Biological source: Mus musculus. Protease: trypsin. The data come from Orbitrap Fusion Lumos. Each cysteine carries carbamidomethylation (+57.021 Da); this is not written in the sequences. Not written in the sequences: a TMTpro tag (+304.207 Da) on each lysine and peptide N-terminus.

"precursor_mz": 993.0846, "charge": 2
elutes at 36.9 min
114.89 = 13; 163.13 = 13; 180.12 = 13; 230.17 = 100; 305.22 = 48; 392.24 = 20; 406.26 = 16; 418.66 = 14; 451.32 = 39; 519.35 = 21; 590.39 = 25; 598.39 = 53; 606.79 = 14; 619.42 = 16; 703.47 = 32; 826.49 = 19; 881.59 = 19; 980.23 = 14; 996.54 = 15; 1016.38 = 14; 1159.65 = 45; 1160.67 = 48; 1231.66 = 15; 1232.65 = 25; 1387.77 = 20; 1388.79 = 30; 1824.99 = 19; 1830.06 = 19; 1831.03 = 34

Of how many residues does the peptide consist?
Length: 9 residues.

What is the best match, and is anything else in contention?
* SGKYDLDFK, 99%

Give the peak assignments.
  598.39 y2
  305.22 tag ion
  1159.65 b5
  451.32 y1
  392.24 b1
  1387.77 b7
  826.49 y4
  881.59 b3

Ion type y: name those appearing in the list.
y1, y2 and y4.

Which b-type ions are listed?
b1, b3, b5 and b7.

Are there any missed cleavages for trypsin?
Missed sites: 1, after K3.